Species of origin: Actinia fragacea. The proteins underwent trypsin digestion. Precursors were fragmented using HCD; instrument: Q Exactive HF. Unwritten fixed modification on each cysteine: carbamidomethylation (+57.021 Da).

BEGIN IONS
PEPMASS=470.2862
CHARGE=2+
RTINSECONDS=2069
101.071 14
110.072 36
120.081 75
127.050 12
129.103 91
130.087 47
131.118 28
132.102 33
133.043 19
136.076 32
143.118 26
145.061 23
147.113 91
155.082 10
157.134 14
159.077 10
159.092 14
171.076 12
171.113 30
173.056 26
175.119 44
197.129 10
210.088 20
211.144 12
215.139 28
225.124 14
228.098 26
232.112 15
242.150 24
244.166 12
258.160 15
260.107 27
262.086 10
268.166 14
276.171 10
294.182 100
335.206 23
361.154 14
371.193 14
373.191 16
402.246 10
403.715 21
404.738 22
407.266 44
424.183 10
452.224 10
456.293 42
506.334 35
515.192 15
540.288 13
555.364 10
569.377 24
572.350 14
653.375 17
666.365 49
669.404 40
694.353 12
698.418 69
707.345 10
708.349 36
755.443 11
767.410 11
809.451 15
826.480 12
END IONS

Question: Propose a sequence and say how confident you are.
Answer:
1. IQELPLAR (prob. 99%)

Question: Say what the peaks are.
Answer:
m/z 175.119: y1
m/z 456.293: y4
m/z 569.377: y5
m/z 698.418: y6
m/z 826.480: y7
m/z 242.150: b2
m/z 371.193: b3
m/z 809.451: y7-NH3
m/z 404.738: y7-H2O²⁺
m/z 225.124: b2-NH3
m/z 101.071: immonium Q

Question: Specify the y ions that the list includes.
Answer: y1, y4, y5, y6 and y7.